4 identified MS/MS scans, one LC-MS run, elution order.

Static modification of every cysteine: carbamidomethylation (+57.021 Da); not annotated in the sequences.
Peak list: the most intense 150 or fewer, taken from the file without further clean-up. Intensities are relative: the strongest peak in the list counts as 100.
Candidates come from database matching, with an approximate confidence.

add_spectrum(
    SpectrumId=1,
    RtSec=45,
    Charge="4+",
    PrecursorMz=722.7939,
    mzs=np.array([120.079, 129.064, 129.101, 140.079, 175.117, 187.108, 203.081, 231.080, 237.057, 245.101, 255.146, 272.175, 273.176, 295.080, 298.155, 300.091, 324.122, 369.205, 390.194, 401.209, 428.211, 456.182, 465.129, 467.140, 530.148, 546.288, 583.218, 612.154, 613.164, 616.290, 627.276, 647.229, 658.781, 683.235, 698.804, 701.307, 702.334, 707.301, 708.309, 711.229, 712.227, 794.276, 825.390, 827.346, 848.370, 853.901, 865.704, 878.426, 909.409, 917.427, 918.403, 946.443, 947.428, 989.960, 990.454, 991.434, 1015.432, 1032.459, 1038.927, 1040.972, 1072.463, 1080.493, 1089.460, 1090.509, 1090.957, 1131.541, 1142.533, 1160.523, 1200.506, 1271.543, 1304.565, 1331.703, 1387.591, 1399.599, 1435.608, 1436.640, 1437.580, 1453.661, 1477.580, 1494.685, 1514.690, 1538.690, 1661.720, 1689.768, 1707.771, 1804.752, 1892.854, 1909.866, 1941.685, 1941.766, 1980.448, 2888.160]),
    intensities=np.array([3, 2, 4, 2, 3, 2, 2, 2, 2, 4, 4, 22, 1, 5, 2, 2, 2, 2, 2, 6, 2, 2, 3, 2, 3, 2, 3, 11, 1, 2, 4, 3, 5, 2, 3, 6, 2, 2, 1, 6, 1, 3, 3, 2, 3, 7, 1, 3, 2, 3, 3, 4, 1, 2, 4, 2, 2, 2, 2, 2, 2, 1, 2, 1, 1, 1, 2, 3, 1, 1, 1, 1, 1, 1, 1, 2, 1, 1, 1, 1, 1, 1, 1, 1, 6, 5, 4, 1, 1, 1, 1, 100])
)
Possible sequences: {"M(ox)M(ox)DSDVTSGQGAFDRKDS(ph)FGNEEPR": "firm"}
Precursor neutral mass: 2887.146 Da
Assignments: 175.117 -> y1 | 272.175 -> y2 | 401.209 -> y3 | 701.307 -> y6 | 848.370 -> y7 | 1804.752 -> y15 | 1038.927 -> y18++ | 1089.460 -> y19++ | 295.080 -> b2 | 612.154 -> b5 | 711.229 -> b6 | 255.146 -> y2-NH3 | 627.276 -> y5-NH3 | 917.427 -> y8-H3PO4 | 1160.523 -> y10-H3PO4 | 698.804 -> y11-H2O++ | 825.390 -> y14-H3PO4++ | 853.901 -> y15-H3PO4++ | 946.443 -> y17-H3PO4++ | 989.960 -> y18-H3PO4++ | 231.080 -> b2-CH4SO | 647.229 -> b6-CH4SO | 794.276 -> b7-H2O | 683.235 -> a6 | 120.079 -> Imm-F | 273.176 -> y2 isotope | 712.227 -> b6 isotope | 990.454 -> y18-H3PO4++ isotope

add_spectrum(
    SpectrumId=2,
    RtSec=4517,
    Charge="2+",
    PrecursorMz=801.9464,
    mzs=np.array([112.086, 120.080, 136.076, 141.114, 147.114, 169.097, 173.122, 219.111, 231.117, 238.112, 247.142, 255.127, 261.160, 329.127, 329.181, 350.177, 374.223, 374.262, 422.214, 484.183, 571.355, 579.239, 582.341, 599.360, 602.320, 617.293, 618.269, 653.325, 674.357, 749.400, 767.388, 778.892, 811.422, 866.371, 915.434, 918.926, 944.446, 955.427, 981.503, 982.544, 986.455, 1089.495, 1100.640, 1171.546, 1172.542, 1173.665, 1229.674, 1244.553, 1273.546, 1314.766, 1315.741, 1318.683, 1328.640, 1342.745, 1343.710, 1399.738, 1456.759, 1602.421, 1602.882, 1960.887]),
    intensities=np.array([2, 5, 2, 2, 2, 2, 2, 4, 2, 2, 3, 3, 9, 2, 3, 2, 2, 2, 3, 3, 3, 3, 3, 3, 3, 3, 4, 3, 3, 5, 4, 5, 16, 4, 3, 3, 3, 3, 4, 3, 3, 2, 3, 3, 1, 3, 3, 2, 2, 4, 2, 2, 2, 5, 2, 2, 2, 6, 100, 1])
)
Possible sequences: {"RLESLPDVAFTIGGK": "good"}
Precursor neutral mass: 1601.878 Da
Assignments: 147.114 -> y1 | 261.160 -> y3 | 599.360 -> b5 | 811.422 -> b7 | 1229.674 -> b11 | 1342.745 -> b12 | 1399.738 -> b13 | 1456.759 -> b14 | 582.341 -> b5-NH3 | 120.080 -> Imm-F

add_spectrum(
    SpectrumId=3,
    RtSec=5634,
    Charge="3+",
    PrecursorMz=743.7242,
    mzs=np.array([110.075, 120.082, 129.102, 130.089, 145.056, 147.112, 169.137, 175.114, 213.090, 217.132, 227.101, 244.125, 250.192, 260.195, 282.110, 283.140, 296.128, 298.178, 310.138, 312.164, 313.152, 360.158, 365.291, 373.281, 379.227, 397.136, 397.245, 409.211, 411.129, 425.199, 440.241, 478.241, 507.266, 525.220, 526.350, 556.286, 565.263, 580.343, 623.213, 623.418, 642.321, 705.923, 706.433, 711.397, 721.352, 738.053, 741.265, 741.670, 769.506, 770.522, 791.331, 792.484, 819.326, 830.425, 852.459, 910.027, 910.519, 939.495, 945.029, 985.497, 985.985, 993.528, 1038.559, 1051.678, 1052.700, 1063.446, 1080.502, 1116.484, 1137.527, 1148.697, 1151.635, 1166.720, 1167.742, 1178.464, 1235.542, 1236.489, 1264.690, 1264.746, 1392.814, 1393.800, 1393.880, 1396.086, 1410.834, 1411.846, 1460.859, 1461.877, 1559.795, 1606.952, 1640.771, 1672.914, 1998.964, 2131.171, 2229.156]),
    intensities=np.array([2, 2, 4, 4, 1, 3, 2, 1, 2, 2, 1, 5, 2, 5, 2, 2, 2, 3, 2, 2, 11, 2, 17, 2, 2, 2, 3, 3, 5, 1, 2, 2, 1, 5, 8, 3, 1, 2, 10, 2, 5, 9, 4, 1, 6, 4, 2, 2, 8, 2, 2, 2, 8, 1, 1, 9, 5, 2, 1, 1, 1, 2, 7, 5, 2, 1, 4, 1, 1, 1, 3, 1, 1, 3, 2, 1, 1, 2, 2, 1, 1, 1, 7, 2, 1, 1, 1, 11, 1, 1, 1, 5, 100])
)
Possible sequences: {"KDS(ph)PDPVPFDGPKPLSVILK": "firm"}
Precursor neutral mass: 2228.151 Da
Assignments: 147.112 -> y1 | 260.195 -> y2 | 373.281 -> y3 | 769.506 -> y7 | 1051.678 -> y10 | 526.350 -> y10++ | 1166.720 -> y11 | 1410.834 -> y13 | 705.923 -> y13++ | 1606.952 -> y15 | 910.027 -> y17++ | 993.528 -> y18++ | 244.125 -> b2 | 411.129 -> b3 | 623.213 -> b5 | 819.326 -> b7 | 1063.446 -> b9 | 1178.464 -> b10 | 985.497 -> b18++ | 129.102 -> y1-H2O | 130.089 -> y1-NH3 | 1148.697 -> y11-H2O | 1392.814 -> y13-H2O | 1393.800 -> y13-NH3 | 227.101 -> b2-NH3 | 313.152 -> b3-H3PO4 | 525.220 -> b5-H3PO4 | 721.352 -> b7-H3PO4 | 1080.502 -> b10-H3PO4 | 1137.527 -> b11-H3PO4 | 830.425 -> b16-H3PO4++ | 791.331 -> a7 | 738.053 -> parent-NH3+++ | 2229.156 -> parent | 298.178 -> int. PLS | 310.138 -> int. PDP | 397.245 -> int. PLSV | 409.211 -> int. PDPV | 642.321 -> int. PFDGPK | 120.082 -> Imm-F | 1411.846 -> y13 isotope

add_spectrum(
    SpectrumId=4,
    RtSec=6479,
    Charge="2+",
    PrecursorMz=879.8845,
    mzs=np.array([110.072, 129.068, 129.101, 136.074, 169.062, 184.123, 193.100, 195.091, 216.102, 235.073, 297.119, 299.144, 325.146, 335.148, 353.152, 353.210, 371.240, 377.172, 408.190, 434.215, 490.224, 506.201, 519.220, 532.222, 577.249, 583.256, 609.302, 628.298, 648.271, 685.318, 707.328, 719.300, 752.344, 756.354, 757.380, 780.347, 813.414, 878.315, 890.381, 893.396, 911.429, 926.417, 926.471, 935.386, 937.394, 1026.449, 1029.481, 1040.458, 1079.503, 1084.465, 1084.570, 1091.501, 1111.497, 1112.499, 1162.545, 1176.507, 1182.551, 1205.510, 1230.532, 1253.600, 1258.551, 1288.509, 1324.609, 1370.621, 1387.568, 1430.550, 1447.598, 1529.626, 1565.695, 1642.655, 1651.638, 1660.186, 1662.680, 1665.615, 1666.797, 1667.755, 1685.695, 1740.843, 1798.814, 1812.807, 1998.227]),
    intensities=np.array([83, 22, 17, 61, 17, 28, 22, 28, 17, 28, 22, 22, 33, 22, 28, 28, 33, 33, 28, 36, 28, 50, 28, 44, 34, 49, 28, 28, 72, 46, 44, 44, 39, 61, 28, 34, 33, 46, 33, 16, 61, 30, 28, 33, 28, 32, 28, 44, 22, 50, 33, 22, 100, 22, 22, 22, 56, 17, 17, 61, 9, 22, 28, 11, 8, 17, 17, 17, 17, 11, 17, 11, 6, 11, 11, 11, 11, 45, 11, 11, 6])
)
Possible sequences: {"SM(ox)AEAAAAESLQAST(ph)PK": "good", "SM(ox)AEAAAAESLQAS(ph)TPK": "speculative"}
Too few site-determining ions to place the modification firmly.
Precursor neutral mass: 1757.754 Da
Assignments, assuming the first: 583.256 -> y5 | 911.429 -> y8 | 1040.458 -> y9 | 1111.497 -> y10 | 1182.551 -> y11 | 1253.600 -> y12 | 1324.609 -> y13 | 235.073 -> b2 | 506.201 -> b5 | 648.271 -> b7 | 719.300 -> b8 | 935.386 -> b10 | 1176.507 -> b12 | 893.396 -> y8-H2O | 1084.570 -> y11-H3PO4 | 1230.532 -> b13-NH3 | 1112.499 -> y10 isotope

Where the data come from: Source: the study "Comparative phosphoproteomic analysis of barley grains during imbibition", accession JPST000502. Conditions of this sample: organism: Hordeum vulgare; strain: Golden Promise; material: embryo; extract: phosphopeptide enrichment (HAMMOC, titania). The peptides come from proteins digested with trypsin. Instrument of acquisition: TripleTOF 5600.